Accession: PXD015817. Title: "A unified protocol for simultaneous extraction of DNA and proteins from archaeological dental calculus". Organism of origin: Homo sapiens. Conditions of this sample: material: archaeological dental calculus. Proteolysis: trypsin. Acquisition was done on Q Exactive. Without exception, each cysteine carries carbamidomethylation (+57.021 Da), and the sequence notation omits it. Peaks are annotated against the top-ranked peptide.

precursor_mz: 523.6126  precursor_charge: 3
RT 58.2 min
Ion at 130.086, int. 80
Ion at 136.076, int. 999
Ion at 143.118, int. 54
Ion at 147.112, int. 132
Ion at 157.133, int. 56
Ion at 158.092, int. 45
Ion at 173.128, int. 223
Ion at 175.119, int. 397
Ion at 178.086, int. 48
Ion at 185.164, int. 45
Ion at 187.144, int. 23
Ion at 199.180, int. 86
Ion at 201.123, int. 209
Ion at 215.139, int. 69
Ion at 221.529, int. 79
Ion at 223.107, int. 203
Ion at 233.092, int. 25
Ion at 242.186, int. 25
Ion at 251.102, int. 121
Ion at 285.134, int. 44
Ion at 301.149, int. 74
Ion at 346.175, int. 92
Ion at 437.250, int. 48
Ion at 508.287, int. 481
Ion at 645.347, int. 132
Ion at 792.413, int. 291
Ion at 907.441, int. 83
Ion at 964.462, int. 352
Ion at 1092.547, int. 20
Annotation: 175.119 y1, 437.250 y3, 508.287 y4, 645.347 y5, 792.413 y6, 907.441 y7, 964.462 y8, 1092.547 y9, 251.102 b2, 158.092 y1-NH3, 233.092 b2-H2O, 346.175 b3-H2O, 223.107 a2, 173.128 int. SL-CO, 201.123 int. SL, 242.186 int. IK, 285.134 int. FH, 301.149 int. KGN[Deamidated], 136.076 Imm-Y
Ranked matches:
- YSLIKGN[Deamidated]FHAVYR (99%)
PTMs: deamidation on N7 | Formula: C74H109N19O19 | Calculated monoisotopic mass: 1567.8147 Da | Precursor mass error: +0.8 ppm | Matched intensity: 85% | Measured neutral mass: 1567.816 Da | Stretches of unproven order: Y1-S2, V11-Y12